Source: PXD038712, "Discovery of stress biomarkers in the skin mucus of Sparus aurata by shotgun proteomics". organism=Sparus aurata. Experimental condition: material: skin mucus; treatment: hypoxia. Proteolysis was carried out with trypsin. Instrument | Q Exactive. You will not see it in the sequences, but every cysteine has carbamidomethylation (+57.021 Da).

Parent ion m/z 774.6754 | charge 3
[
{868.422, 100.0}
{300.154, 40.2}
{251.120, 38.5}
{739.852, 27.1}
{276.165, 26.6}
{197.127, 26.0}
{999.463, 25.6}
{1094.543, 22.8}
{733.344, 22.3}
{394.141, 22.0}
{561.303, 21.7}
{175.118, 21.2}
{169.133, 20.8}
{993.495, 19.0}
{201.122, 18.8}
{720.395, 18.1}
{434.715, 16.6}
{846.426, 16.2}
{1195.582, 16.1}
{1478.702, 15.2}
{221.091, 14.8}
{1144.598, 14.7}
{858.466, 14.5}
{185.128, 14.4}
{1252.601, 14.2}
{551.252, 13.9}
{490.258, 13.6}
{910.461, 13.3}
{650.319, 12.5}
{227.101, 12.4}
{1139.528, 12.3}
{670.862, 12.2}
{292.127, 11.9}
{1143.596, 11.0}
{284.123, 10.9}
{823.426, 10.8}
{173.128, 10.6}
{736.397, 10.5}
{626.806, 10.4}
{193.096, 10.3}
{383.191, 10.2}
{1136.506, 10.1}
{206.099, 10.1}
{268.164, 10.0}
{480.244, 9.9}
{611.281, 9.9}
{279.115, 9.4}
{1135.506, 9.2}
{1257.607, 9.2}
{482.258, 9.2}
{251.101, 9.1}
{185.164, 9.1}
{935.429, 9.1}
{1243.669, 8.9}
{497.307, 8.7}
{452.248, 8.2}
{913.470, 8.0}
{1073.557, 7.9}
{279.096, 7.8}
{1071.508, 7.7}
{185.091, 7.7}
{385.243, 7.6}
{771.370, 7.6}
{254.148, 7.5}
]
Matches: {"MFDYTDAPEGPVMPGSHSVER": 0.99}
Chemical formula: C100H148N26O34S2 | Calculated mass: 2321.0093 Da | Precursor error: -2.1 ppm | Intensity explained: 39% | Cleavages seen: 10 of 20 | Taxon: Sparus aurata | Neutral mass: 2321.004 Da
Labelled peaks: 868.422 y8; 251.120 a2; 739.852 y14^2; 999.463 y9; 394.141 b3; 175.118 y1; 434.715 y8^2; 1195.582 y11; 1478.702 y14; 1252.601 y12; 490.258 y4; 284.123 int(DAP); 626.806 y12^2; 383.191 int(EGPV); 480.244 int(PEGPV); 611.281 int(PEGPVM); 279.115 b2; 771.370 y7; 254.148 int(GPV)
Looks chimeric with: GYAYTFITDDQVR [z=2] - 221.091 b2; 292.127 b3; 733.344 y6; 846.426 y7; 993.495 y8; 1094.543 y9; 1257.607 y10